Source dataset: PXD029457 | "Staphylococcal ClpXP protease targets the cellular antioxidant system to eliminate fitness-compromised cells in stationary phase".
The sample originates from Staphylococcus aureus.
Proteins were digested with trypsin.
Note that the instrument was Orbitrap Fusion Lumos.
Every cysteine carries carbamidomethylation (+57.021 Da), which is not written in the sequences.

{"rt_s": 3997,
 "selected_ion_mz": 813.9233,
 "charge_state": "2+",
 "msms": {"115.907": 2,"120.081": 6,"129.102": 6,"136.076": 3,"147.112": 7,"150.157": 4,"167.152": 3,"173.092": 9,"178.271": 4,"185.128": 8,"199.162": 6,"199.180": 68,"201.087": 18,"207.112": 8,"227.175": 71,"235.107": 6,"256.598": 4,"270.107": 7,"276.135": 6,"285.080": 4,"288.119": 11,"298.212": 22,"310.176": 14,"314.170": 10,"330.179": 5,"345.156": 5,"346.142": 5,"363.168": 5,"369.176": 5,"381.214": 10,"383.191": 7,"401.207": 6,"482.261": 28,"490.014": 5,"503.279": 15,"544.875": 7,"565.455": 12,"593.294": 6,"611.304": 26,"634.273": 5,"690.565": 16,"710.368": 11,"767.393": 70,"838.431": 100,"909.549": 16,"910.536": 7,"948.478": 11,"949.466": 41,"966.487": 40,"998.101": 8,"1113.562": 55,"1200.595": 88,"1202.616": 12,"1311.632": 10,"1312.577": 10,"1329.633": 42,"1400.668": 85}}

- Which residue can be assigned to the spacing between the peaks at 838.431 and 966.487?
  Measured gap 128.056 versus residue mass 128.059: a match to glutamine (Q).

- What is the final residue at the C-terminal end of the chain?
  K, that is, lysine.

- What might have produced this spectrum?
  - LLAESFQAGVETAYK (0.99)

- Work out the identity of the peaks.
  147.112 y1
310.176 y2
381.214 y3
482.261 y4
611.304 y5
710.368 y6
767.393 y7
838.431 y8
966.487 y9
1113.562 y10
1200.595 y11
1329.633 y12
1400.668 y13
227.175 b2
298.212 b3
129.102 y1-H2O
593.294 y5-H2O
948.478 y9-H2O
949.466 y9-NH3
1311.632 y12-H2O
199.180 a2
173.092 internal TA
185.128 internal LA
201.087 internal AE
207.112 internal SF-CO
235.107 internal SF
270.107 internal AES-H2O
276.135 internal FQ
288.119 internal AES
314.170 internal LAE
345.156 internal SFQ-H2O
363.168 internal SFQ
120.081 F immonium
136.076 Y immonium

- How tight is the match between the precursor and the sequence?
  That is an error of +1.2 ppm, since the calculated m/z is 813.9223.

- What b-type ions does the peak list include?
  b2 and b3.

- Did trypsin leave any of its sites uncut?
  Count: 0.

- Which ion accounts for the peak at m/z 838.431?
  The signal at m/z 838.431 corresponds to y8, namely the last 8 residues (AGVETAYK), charge 1+.